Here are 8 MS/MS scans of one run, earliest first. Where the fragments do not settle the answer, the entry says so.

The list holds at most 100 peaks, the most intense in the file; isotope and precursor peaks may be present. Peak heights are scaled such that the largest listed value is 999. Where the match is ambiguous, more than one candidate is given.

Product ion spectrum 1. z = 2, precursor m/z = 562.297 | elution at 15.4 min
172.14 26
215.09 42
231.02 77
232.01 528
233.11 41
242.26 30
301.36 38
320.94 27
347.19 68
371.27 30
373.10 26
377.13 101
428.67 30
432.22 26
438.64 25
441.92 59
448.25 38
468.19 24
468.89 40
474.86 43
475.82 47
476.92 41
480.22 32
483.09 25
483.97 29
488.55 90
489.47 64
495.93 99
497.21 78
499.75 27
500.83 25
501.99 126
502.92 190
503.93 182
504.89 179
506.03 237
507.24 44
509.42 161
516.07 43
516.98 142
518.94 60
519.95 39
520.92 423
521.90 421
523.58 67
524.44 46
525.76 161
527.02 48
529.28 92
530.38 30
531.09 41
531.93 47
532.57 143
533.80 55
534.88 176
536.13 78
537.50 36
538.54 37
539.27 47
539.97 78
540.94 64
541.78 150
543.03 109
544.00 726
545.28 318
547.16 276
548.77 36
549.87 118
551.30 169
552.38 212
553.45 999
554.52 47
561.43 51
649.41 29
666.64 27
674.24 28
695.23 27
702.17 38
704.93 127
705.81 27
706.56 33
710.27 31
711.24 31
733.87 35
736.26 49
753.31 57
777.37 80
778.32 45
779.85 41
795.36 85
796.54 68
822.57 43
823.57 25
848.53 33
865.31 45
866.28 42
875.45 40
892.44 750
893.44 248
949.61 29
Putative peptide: IKESYRN[+0.9840]GR
Estimated confidence: 99%
Fragment assignments: 232.01 is y2; 347.19 is y3; 371.27 is b3; 377.13 is y6²⁺; 506.03 is y8²⁺; 553.45 is prec-H2O²⁺; 736.26 is y6-NH3; 753.31 is y6; 777.37 is b6; 778.32 is b6 isotope; 865.31 is y7-NH3; 892.44 is b7; 893.44 is b7 isotope

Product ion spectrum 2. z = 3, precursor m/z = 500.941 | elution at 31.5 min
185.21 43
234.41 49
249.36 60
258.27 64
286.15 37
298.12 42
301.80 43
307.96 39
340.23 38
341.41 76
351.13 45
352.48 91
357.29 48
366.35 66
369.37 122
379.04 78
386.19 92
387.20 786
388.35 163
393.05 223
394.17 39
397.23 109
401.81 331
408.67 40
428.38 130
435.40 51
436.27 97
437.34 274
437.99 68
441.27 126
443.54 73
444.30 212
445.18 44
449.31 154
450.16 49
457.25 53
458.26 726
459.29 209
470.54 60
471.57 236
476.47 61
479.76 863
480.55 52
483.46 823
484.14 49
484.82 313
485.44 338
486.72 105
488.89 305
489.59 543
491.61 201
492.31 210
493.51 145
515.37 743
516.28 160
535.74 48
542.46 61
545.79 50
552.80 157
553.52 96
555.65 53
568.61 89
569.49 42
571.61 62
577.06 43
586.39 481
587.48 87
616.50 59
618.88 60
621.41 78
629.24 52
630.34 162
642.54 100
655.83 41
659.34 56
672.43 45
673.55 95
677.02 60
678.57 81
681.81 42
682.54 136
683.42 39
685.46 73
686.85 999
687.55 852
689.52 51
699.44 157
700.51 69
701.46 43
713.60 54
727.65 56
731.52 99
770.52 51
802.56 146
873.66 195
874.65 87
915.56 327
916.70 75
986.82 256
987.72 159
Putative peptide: C[+39.9949]TLEVLAAKNSALK
Estimated confidence: 55%
Fragment assignments: 366.35 is y7²⁺; 386.19 is b7²⁺; 401.81 is y8²⁺; 458.26 is y9²⁺; 485.44 is b9²⁺; 542.46 is b10²⁺; 621.41 is b12²⁺; 699.44 is b6; 700.51 is b6 isotope; 731.52 is y7; 770.52 is b7; 802.56 is y8; 915.56 is y9; 916.70 is y9 isotope

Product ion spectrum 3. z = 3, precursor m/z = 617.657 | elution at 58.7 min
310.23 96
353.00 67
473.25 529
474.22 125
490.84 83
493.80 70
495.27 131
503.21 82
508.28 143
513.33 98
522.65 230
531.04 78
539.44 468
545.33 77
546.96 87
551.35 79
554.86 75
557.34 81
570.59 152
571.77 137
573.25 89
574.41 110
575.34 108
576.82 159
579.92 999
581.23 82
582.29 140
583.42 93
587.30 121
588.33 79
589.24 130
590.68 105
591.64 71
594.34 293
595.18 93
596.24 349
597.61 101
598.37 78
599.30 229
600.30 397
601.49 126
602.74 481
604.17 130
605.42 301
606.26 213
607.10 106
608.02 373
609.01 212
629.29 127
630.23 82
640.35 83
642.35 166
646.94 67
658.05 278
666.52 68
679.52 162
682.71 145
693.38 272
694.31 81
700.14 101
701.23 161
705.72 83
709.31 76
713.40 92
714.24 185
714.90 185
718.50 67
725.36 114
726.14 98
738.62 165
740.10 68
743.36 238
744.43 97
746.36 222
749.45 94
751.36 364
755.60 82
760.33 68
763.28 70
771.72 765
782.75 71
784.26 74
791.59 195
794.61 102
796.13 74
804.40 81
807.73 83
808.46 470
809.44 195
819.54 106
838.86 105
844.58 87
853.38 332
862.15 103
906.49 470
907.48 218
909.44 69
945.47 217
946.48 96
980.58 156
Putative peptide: [+57.0215]-RPAIFTYHDVGLNYK
Estimated confidence: 80%
Fragment assignments: 310.23 is y2; 473.25 is y8²⁺; 495.27 is b4; 554.86 is y9²⁺; 579.92 is b9²⁺; 594.34 is y5; 595.18 is y5 isotope; 605.42 is y10²⁺; 629.29 is b10²⁺; 642.35 is b5; 658.05 is b11²⁺; 693.38 is y6; 694.31 is y6 isotope; 725.36 is b6-H2O; 743.36 is b6; 744.43 is b6 isotope; 771.72 is b13²⁺; 808.46 is y7; 809.44 is y7 isotope; 819.54 is y14²⁺; 853.38 is b14²⁺; 906.49 is b7; 907.48 is b7 isotope; 945.47 is y8; 946.48 is y8 isotope

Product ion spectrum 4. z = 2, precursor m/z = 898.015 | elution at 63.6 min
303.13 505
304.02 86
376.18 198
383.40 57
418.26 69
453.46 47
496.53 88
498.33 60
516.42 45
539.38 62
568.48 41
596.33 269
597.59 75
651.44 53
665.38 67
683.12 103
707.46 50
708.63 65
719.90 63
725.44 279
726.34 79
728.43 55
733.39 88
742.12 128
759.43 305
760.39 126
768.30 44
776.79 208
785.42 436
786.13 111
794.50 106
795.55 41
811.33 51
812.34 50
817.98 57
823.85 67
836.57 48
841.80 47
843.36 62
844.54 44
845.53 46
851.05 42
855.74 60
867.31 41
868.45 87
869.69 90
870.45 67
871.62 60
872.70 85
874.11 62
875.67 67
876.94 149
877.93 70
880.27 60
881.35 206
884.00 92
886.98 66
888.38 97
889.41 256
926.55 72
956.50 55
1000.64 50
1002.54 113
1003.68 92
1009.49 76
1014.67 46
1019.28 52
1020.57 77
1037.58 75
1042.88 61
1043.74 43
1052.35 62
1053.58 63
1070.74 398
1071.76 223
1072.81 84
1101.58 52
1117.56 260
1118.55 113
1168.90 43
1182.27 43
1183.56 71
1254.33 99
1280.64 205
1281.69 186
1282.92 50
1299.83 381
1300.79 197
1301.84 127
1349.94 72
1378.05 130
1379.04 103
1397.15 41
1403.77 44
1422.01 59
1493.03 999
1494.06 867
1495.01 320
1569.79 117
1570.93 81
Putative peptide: ILIRPLYSNPPLN[+0.9840]GAR
Estimated confidence: 99%
Fragment assignments: 303.13 is y3; 418.26 is y4; 496.53 is b4; 707.46 is y7-H2O; 725.44 is y7; 726.34 is y7 isotope; 785.42 is y14²⁺; 869.69 is b7; 889.41 is prec-H2O²⁺; 926.55 is y9; 1053.58 is b9-NH3; 1070.74 is b9; 1071.76 is b9 isotope; 1299.83 is y12; 1300.79 is y12 isotope; 1349.94 is a12; 1378.05 is b12; 1379.04 is b12 isotope; 1493.03 is b13; 1494.06 is b13 isotope

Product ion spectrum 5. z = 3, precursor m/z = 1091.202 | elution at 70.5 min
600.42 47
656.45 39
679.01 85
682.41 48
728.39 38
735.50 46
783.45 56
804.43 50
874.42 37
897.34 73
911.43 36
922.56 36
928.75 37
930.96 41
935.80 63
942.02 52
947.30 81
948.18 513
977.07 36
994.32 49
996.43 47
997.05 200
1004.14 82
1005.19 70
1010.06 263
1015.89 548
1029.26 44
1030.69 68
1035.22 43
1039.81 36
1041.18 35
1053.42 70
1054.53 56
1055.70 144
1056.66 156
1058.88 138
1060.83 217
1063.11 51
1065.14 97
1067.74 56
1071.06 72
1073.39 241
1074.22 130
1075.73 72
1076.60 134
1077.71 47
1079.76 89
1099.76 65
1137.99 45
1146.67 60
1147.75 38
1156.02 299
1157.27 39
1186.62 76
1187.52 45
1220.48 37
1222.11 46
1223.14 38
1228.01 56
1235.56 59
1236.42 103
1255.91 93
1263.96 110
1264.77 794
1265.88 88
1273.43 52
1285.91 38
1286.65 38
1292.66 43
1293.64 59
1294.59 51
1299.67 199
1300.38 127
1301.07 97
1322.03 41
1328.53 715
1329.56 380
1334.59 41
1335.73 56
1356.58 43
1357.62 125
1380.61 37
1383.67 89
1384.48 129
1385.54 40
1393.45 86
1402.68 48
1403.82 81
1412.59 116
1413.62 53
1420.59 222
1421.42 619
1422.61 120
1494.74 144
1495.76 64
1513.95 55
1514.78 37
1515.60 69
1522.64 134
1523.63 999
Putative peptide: [+57.0215]-GIGFGQGAGC[+57.0215]LSTDTGEHLGLQFQQSPKPAR
Estimated confidence: 50%
Fragment assignments: 679.01 is y12²⁺; 783.45 is y7; 911.43 is y8; 1015.89 is y29³⁺; 1055.70 is y19²⁺; 1156.02 is y21²⁺; 1186.62 is y10; 1187.52 is y10 isotope; 1299.67 is y11 or y24²⁺; 1328.53 is y25²⁺; 1420.59 is y27²⁺; 1522.64 is y29²⁺

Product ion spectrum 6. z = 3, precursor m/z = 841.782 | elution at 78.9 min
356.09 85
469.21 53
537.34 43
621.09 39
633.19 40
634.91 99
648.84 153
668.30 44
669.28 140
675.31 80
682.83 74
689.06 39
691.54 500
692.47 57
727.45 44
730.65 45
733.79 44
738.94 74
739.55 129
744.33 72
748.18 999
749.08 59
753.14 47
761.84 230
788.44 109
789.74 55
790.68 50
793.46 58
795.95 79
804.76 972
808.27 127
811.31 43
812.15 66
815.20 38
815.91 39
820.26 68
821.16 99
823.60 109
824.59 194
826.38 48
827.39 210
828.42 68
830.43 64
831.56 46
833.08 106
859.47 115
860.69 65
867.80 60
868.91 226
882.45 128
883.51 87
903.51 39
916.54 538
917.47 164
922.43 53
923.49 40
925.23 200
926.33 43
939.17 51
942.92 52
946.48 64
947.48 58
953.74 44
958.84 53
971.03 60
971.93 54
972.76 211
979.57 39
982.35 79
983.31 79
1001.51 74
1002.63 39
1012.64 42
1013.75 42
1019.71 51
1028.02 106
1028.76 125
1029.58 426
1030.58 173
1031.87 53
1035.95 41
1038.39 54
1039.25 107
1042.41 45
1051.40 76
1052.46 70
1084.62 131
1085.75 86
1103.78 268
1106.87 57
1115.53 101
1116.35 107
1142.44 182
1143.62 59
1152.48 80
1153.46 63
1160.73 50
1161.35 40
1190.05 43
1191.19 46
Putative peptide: FRGHLDNISNNLLIGAINIEN[+0.9840]GK
Estimated confidence: 50%
Lower-ranked matches: FRGHLDNISNNLLIGAIN[+0.9840]IENGK (45%)
Fragment assignments (first sequence): 634.91 is b11²⁺; 675.31 is y6; 691.54 is b12²⁺; 748.18 is b13²⁺; 788.44 is y7; 804.76 is b14²⁺; 833.08 is b15²⁺; 859.47 is y8; 868.91 is b16²⁺; 916.54 is y9; 917.47 is y9 isotope; 925.23 is b17²⁺; 1029.58 is y10; 1030.58 is y10 isotope

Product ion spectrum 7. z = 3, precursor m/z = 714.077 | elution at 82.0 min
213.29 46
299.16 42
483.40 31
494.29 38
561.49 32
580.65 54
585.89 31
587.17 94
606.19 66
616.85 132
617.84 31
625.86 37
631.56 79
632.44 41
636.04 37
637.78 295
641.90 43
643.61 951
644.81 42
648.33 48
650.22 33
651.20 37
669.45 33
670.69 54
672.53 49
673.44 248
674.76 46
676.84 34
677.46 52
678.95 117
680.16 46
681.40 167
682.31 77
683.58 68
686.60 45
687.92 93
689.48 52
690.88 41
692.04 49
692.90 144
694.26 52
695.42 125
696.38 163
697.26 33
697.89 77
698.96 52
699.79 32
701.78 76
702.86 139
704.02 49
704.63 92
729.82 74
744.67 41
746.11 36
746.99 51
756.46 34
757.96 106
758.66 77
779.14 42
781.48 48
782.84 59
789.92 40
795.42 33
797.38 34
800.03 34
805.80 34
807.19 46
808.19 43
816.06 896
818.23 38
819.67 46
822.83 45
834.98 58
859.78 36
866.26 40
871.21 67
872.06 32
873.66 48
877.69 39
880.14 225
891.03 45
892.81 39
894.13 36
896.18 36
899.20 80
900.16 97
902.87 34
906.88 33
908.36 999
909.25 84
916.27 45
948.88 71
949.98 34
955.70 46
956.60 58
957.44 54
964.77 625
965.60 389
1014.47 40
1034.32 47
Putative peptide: no confident match

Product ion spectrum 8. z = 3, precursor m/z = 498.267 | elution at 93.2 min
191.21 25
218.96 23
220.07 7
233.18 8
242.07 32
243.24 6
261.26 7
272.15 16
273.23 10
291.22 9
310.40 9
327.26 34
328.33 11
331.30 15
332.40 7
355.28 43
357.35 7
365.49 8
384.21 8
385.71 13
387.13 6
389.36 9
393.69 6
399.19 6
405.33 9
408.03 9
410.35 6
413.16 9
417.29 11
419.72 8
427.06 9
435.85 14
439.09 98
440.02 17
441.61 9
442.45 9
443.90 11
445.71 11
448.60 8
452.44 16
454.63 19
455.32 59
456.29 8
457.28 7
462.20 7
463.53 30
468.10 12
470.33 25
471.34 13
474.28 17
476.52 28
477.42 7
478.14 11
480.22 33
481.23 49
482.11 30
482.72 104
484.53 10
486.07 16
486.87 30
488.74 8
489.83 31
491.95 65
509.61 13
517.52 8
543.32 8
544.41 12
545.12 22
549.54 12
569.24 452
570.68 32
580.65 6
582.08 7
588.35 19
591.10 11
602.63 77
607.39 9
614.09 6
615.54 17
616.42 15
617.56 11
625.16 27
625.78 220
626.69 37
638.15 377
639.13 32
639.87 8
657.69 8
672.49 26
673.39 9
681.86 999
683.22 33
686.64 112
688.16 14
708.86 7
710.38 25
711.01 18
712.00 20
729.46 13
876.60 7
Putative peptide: MSADAMLK[+57.0215]ALLGSK
Estimated confidence: 20%
Lower-ranked matches: MSADAM[+57.0215]LKALLGSK (10%)
Fragment assignments (first sequence): 191.21 is a2; 218.96 is b2; 602.63 is y11²⁺; 638.15 is y12²⁺; 681.86 is y13²⁺

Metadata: Sample: Mus musculus. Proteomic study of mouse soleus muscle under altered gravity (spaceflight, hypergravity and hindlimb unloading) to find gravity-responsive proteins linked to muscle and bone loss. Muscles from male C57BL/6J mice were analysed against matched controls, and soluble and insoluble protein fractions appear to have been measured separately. Soleus muscle proteins, apparently split into soluble and insoluble fractions, tryptic digestion, LC-MS/MS data-dependent acquisition on LTQ Orbitrap Elite; Mascot search against UniProt, 1% FDR; label-free quantification in Progenesis. Conditions of this sample: strain: C57BL/6J; material: soleus muscle; treatment: hypergravity. Proteins were proteolysed with trypsin. Spectra were acquired on LTQ Orbitrap Elite. MS2 resolution: low (0.5 m/z tolerance).